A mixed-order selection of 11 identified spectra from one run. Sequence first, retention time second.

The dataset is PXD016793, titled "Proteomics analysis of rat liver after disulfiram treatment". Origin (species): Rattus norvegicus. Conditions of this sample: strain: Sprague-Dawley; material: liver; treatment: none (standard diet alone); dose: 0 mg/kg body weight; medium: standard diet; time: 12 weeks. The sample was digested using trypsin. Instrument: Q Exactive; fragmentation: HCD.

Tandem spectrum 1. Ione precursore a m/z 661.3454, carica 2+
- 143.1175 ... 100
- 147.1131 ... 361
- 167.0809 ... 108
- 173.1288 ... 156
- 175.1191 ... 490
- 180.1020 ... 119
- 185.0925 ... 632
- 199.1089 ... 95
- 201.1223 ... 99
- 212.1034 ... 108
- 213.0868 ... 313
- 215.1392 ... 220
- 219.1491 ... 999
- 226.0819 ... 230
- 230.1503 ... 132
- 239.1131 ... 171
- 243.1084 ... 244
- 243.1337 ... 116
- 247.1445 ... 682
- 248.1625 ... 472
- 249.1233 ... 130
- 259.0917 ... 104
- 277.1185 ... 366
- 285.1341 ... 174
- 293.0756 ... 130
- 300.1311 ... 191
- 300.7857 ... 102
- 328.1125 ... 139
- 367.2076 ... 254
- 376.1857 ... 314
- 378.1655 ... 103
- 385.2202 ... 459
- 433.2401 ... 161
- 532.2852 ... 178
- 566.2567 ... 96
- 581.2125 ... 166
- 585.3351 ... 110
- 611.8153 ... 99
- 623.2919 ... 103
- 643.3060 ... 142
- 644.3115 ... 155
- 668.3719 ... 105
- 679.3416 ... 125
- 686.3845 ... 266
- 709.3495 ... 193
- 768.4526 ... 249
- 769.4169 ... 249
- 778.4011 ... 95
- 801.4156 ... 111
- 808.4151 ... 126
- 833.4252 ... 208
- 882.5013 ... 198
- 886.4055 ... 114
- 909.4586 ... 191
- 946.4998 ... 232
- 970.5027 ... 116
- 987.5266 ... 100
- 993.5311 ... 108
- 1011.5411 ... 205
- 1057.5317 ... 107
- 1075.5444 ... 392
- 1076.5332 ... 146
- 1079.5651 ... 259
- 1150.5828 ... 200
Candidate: VFELM(ox)TSLHTK [99%]
Annotation:
a2 219.1491
b2 247.1445
y2 248.1625
y3 385.2202
y9 1075.5444
y1 147.1131
b3 376.1857
y6 686.3845
y3-H2O 367.2076
y7-CH4SO 769.4169
y8 946.4998
y7 833.4252
y8-CH4SO 882.5013
y2-H2O 230.1503
y5 585.3351
y9-H2O 1057.5317
y6-H2O 668.3719
y10 2+ 611.8153
Eluted at 77.0 min

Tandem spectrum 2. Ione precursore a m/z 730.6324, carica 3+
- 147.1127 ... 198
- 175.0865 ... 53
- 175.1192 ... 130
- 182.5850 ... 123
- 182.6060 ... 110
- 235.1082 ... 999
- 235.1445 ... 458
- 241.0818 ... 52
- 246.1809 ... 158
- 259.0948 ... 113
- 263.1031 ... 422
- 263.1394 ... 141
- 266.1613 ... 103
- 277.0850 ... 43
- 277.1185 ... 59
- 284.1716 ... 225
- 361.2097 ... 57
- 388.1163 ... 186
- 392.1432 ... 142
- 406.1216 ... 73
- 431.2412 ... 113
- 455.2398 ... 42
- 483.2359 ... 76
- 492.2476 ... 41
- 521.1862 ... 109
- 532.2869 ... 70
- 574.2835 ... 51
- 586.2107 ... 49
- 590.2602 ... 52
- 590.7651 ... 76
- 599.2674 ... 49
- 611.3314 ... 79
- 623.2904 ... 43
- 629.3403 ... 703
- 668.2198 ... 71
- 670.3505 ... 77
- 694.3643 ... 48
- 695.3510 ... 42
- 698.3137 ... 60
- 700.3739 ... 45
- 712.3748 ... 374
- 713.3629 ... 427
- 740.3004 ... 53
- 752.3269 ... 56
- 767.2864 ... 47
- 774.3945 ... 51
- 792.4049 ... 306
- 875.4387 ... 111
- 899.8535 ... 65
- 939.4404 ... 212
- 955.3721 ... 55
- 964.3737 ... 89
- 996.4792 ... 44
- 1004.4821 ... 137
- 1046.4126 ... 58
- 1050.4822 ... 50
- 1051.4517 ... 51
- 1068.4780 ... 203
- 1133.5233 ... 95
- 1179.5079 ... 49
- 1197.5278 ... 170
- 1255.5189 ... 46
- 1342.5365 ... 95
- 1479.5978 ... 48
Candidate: VYEGMMHSSC(cam)QQEMMDVK [99%]
Annotation:
a2 235.1445
y1 147.1127
y2 246.1809
b2 263.1394
y11 1342.5365
y16 2+ 964.3737
y15 2+ 899.8535
y3 361.2097
y6 752.3269
y16-H2O 2+ 955.3721
y12 2+ 740.3004
y12 1479.5978
y10 1255.5189
y5 623.2904
y4 492.2476
Probable second peptide in the scan: DFEEM(ox)YPTFHK [z=2] - b2 263.1031, y2 284.1716, b3 392.1432, y3 431.2412, b4 521.1862, y4 532.2869, y5 629.3403, b5 668.2198, y6 792.4049, y7 939.4404, y8 1068.4780, y9 1197.5278
Eluted at 74.8 min

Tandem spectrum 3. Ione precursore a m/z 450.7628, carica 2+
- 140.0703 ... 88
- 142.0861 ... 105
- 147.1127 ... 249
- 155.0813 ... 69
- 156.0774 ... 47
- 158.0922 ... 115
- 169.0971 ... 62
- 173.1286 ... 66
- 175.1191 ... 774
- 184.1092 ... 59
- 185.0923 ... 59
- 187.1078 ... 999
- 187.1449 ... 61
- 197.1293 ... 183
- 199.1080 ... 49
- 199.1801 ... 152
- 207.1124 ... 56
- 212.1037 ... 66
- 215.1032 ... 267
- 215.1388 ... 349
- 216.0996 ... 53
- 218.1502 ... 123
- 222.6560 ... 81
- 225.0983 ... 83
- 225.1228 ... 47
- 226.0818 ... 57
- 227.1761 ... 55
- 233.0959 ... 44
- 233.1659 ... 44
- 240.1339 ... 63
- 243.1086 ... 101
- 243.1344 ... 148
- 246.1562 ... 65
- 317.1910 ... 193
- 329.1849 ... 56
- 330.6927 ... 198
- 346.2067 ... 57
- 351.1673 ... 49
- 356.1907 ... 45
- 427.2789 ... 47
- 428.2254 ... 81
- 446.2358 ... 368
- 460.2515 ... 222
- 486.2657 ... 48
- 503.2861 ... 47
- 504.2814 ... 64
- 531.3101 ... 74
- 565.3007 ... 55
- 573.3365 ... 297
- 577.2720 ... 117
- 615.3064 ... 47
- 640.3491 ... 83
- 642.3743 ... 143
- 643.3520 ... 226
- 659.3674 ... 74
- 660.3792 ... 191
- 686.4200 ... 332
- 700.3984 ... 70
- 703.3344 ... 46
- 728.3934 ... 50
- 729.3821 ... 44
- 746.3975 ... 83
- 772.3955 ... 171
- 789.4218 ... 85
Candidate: DVIINQAK [99%]
Annotation:
a2 187.1078
y6 686.4200
y5 573.3365
b2 215.1032
y1 147.1127
y4 460.2515
y2 218.1502
y3 346.2067
y3-NH3 329.1849
internal INQ 356.1907
Eluted at 48.0 min

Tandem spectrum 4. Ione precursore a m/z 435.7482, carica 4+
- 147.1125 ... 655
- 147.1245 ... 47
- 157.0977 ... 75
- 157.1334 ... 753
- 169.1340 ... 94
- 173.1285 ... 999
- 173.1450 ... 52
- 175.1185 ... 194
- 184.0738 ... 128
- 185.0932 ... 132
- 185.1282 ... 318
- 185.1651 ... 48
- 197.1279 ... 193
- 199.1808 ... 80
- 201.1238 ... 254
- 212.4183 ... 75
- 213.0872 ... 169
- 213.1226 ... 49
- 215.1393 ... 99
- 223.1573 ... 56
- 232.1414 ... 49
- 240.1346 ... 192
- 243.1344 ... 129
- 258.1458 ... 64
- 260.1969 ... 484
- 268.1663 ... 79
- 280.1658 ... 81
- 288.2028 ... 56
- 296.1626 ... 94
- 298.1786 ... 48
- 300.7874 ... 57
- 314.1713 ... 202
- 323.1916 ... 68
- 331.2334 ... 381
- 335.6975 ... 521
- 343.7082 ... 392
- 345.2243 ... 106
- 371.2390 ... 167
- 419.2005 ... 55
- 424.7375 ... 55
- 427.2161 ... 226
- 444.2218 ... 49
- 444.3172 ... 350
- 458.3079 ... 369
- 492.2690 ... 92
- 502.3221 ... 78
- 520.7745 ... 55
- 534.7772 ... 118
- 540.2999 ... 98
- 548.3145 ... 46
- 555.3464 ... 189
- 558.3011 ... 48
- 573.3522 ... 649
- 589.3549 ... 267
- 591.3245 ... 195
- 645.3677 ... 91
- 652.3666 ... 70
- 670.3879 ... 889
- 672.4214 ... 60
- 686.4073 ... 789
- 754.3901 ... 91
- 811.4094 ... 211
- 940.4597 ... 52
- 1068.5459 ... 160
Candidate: KEPVHLSGYGVELAIK [99%]
Annotation:
y1 147.1125
y2 260.1969
y3 331.2334
y4 444.3172
internal ELA 314.1713
b5 591.3245
b2-H2O 240.1346
y5-H2O 555.3464
b10 1068.5459
b10 2+ 534.7772
b5 2+ 296.1626
b2 258.1458
y6 672.4214
b8 2+ 424.7375
Eluted at 90.0 min

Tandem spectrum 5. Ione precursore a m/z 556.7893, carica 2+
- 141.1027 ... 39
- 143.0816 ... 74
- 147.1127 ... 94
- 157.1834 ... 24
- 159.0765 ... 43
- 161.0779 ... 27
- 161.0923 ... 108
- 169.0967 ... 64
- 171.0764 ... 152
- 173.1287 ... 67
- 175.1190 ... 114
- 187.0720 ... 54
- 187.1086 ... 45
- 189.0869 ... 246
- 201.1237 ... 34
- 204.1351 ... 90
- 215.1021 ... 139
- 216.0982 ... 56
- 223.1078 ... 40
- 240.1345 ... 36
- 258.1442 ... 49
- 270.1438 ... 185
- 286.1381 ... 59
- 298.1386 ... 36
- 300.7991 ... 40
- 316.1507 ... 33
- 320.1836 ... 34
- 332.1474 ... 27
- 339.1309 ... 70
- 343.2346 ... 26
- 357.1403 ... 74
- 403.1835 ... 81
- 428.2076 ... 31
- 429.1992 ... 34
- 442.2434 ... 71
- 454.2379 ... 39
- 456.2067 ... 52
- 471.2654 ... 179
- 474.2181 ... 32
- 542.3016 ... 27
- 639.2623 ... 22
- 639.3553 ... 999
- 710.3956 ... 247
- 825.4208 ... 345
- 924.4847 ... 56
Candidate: STVDAPAPAAGR [99%]
Annotation:
y7 639.3553
y9 825.4208
y8 710.3956
b2 189.0869
b3-H2O 270.1438
y5 471.2654
b2-H2O 171.0764
internal VD 215.1021
y1 175.1190
a2 161.0923
b4 403.1835
internal AA 143.0816
internal TV-CO 173.1287
internal AP 169.0967
internal VDA 286.1381
y10 924.4847
internal DA 187.0720
b5-H2O 456.2067
internal VD-CO 187.1086
internal DA-CO 159.0765
y5-NH3 454.2379
internal AP-CO 141.1027
internal TVD-H2O 298.1386
internal APA 240.1345
internal TV 201.1237
y7 2+ 320.1836
internal TVD 316.1507
b5 474.2181
y6 542.3016
Eluted at 41.7 min

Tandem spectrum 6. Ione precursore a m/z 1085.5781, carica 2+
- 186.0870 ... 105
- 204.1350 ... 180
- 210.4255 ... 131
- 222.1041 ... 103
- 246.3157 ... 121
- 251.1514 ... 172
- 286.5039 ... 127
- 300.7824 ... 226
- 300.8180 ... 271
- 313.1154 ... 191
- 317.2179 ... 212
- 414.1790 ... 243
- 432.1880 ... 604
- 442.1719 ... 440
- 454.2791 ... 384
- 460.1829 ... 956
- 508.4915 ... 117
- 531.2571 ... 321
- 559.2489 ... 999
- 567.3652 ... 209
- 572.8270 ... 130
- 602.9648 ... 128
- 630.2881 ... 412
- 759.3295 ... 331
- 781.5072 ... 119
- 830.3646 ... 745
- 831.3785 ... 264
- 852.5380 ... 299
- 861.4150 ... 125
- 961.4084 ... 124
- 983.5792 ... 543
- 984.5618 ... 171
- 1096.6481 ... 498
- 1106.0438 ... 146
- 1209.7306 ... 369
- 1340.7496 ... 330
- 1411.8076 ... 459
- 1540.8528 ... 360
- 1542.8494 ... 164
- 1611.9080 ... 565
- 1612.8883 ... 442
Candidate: (pyro)-QNSFVAEAMLLMATILHLGK [99%]
Annotation:
b5 559.2489
b4 460.1829
b8 830.3646
a4 432.1880
y15 1611.9080
y9 983.5792
y10 1096.6481
y13 1411.8076
b4-H2O 442.1719
b6 630.2881
y4 454.2791
y11 1209.7306
y14 1540.8528
b7 759.3295
a5 531.2571
y8 852.5380
y3 317.2179
y5 567.3652
b3 313.1154
y2 204.1350
internal LH 251.1514
b9 961.4084
y7 781.5072
Eluted at 137.8 min

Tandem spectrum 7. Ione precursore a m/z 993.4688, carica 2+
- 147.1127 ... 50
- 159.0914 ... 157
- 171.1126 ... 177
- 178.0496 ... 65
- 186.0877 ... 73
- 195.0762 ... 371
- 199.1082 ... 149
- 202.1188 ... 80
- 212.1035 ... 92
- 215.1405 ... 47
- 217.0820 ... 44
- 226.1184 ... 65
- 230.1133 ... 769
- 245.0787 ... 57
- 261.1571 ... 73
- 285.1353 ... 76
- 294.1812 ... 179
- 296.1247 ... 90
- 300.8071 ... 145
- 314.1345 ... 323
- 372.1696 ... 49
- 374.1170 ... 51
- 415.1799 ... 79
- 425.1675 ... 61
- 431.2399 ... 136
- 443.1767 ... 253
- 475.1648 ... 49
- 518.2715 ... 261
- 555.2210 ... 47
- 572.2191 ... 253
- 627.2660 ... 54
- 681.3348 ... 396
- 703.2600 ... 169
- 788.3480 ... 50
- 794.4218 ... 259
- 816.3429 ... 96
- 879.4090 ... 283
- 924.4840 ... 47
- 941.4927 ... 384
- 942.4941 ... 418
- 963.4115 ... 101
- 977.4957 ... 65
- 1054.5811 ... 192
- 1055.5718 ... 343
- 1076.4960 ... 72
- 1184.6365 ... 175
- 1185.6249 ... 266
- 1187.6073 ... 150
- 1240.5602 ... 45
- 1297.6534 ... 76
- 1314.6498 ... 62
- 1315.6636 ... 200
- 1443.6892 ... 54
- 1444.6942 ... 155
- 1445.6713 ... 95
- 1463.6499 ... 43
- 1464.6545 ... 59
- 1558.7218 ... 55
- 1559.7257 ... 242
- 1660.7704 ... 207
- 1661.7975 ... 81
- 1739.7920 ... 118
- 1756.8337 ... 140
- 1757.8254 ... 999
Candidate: TQPTDEEMLFIYSHFK [99%]
Annotation:
b2 230.1133
y7 13C 942.4941
y5 681.3348
y7 941.4927
internal PTD 314.1345
y9 1185.6249
y4 518.2715
y6 794.4218
internal PTDE 443.1767
internal PTDEE 572.2191
y8 1054.5811
y2 294.1812
internal PTDEEM 703.2600
y14 1756.8337
y3 431.2399
y14-NH3 1739.7920
b2-H2O 212.1035
internal PTD-H2O 296.1247
a2 202.1188
y10 1314.6498
y12 1558.7218
y11 1443.6892
internal DEE 374.1170
y1 147.1127
internal TDEE 475.1648
Eluted at 126.4 min

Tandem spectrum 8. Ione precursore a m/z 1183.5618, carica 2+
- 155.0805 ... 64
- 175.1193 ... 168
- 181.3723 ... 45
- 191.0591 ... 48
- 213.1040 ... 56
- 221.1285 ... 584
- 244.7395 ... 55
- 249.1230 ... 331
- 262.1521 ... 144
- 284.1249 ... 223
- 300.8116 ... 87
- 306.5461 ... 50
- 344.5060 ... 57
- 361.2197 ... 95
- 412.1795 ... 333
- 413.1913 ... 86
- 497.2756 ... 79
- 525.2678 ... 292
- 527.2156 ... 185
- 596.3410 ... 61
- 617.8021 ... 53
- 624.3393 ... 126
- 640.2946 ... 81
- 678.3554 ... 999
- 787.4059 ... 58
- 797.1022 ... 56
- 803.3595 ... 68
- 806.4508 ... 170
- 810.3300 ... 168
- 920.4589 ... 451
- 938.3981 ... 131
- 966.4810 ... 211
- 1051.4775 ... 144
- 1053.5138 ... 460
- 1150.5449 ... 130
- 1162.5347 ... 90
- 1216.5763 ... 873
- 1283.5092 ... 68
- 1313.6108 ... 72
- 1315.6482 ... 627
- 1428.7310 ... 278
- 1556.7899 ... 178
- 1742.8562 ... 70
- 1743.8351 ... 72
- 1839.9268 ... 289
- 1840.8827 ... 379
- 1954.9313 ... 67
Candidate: TFYDPGEQIVYSC(cam)KPGYVSR [99%]
Annotation:
y6 678.3554
y10 1216.5763
y11 1315.6482
a2 221.1285
y9 1053.5138
y16 2+ 920.4589
b2 249.1230
internal PGEQI 525.2678
y16 1839.9268
y12 1428.7310
internal PGE 284.1249
y8 966.4810
b4 527.2156
y13 1556.7899
y7 806.4508
y1 175.1193
b7 810.3300
b9 1051.4775
y2 262.1521
b8 938.3981
b10 1150.5449
internal PGEQIV 624.3393
y3 361.2197
b11 1313.6108
y15 1742.8562
y17 1954.9313
internal PG 155.0805
Eluted at 95.8 min

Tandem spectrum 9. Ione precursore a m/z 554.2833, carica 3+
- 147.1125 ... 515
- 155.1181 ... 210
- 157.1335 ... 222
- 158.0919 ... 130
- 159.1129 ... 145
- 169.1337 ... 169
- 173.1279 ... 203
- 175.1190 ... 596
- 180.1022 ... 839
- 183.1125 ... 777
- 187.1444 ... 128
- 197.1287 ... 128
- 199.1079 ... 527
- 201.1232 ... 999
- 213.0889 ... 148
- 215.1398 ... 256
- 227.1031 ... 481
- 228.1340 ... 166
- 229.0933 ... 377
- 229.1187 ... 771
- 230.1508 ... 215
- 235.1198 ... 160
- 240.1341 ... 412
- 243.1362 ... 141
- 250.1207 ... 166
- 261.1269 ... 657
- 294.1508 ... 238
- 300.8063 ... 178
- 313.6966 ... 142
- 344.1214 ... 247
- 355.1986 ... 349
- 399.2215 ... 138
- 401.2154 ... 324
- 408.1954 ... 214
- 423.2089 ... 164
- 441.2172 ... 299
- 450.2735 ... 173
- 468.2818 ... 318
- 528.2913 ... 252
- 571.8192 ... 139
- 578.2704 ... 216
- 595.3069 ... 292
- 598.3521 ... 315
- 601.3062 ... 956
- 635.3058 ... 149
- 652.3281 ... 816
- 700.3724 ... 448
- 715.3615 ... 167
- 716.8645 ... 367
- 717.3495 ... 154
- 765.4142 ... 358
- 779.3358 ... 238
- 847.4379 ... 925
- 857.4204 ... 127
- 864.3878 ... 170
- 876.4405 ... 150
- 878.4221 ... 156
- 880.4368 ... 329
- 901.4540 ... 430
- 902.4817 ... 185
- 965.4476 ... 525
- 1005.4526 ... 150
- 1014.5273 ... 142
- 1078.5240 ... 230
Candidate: IDPEKLSVNSHFM(ox)K [99%]
Annotation:
a2 201.1232
b2 229.1187
y8 965.4476
y1 147.1125
y8-CH4SO 901.4540
y12 2+ 716.8645
b7-H2O 765.4142
internal PEK 355.1986
internal PEKL 468.2818
y3 441.2172
y10-NH3 2+ 595.3069
y2 294.1508
y6 779.3358
y9 1078.5240
y4 578.2704
y2-CH4SO 230.1508
y7 878.4221
Probable second peptide in the scan: IM(ox)FVGGPNTR [z=2] - y1 175.1190, b2 261.1269, b3 408.1954, y6 601.3062, y7 700.3724, y8 847.4379
Eluted at 67.9 min

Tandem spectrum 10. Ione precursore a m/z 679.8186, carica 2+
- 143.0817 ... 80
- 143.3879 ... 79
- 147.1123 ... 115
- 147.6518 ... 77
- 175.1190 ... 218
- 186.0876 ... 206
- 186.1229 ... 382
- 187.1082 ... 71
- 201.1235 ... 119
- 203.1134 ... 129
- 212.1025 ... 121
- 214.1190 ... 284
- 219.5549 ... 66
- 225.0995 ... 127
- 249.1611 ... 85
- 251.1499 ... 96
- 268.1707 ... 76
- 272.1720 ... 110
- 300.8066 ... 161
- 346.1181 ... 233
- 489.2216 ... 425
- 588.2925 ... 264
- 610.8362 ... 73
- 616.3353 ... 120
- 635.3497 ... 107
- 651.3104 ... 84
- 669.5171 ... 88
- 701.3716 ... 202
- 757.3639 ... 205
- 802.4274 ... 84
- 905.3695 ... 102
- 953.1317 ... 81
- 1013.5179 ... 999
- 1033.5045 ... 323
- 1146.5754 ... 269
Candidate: ANC(cam)PNTLVGC(cam)PR [99%]
Annotation:
y9 1013.5179
y4 489.2216
y5 588.2925
b3 346.1181
y1 175.1190
b2 186.0876
y6 701.3716
internal PN 212.1025
y2 272.1720
y7 802.4274
Eluted at 55.1 min

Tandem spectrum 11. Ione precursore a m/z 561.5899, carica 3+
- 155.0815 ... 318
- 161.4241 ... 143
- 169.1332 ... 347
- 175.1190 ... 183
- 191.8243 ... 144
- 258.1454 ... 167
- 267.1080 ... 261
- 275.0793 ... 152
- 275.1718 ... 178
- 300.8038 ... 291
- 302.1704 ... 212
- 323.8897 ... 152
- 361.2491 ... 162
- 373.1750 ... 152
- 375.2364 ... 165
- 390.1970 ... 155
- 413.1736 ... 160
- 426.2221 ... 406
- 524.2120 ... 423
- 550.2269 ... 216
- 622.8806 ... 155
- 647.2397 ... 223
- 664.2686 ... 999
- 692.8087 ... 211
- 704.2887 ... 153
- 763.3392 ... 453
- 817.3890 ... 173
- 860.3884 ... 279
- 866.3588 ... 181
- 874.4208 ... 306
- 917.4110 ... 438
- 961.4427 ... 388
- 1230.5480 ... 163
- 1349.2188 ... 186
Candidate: HEEQPTSGYEVHNR [99%]
Annotation:
b4 524.2120
y3 426.2221
y8 961.4427
y7 874.4208
b2 267.1080
y1 175.1190
b8 866.3588
y6 817.3890
b6-H2O 704.2887
Eluted at 29.1 min